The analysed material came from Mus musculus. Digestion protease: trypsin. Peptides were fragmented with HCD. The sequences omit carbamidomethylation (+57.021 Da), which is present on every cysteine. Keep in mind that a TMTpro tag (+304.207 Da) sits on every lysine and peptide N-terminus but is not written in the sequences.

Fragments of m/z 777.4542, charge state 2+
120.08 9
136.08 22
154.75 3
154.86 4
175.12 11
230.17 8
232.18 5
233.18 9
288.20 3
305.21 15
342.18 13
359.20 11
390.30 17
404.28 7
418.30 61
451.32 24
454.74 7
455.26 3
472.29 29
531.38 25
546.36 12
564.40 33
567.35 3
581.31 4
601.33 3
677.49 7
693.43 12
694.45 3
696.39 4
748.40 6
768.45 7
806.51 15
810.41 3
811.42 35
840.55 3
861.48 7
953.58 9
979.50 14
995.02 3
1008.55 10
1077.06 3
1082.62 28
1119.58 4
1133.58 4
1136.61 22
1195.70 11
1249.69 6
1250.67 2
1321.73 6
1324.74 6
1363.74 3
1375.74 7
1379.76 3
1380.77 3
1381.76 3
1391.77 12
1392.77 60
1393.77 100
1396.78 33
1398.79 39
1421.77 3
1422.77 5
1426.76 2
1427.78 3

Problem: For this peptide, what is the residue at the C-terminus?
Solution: R (arginine).

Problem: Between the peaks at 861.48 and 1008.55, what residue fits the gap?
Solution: Between the peaks lies a gap of 147.07, matching phenylalanine (F), for which the residue mass is 147.07.

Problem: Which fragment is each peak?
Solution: [(175.12, "y1 +R"), (359.20, "y3 +PS"), (472.29, "y4 +L"), (601.33, "y5 +E"), (748.40, "y6 +F"), (861.48, "y7 +L"), (1008.55, "y8 +F"), (1136.61, "y9 +Q"), (418.30, "b1 +L"), (546.36, "b2 +Q"), (693.43, "b3 +F"), (806.51, "b4 +L"), (953.58, "b5 +F"), (1082.62, "b6 +E"), (1195.70, "b7 +L"), (342.18, "y3-NH3"), (455.26, "y4-NH3"), (1119.58, "y9-NH3"), (390.30, "a1"), (768.45, "prec-H2O²⁺"), (120.08, "imm. F"), (305.21, "whole tag")]

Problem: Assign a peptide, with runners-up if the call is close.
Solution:
* LQFLFELPSR (0.99)

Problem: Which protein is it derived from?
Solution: Vacuolar protein sorting-associated protein 51 homolog (Vps51, Q3UVL4), residues 177 to 186.

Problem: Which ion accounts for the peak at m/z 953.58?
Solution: m/z 953.58 corresponds to b5, i.e. the first 5 residues (LQFLF), charge 1+.

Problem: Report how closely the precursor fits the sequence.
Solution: Theoretical m/z 777.4542; mass error 0.0 ppm.

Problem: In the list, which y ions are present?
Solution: y1, y3, y4, y5, y6, y7, y8 and y9.